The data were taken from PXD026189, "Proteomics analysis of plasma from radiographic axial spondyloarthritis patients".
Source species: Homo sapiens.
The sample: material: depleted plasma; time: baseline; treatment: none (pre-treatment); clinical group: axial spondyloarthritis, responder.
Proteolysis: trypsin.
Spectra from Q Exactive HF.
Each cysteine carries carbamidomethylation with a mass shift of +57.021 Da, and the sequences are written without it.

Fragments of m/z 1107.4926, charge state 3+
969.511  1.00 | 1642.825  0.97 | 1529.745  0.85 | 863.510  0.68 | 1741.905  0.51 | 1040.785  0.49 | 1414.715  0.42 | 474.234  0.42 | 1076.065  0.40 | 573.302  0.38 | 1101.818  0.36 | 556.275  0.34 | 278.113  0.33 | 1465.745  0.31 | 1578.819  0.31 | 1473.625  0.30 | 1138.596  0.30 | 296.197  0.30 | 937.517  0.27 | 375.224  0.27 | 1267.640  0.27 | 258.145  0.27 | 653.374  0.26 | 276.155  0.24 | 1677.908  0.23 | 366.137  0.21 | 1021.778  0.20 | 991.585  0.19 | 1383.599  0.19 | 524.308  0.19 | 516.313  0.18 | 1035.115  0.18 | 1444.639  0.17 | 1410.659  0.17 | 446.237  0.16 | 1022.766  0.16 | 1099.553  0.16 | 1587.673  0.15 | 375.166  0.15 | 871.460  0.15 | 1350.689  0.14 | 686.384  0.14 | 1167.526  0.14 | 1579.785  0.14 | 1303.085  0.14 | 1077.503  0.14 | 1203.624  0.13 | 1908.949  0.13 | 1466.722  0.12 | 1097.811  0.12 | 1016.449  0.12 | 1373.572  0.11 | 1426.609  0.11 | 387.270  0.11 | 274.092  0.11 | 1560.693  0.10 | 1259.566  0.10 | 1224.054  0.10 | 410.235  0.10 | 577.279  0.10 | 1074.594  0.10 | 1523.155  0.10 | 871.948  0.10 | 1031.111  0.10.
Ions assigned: no assignments
Candidates: not identified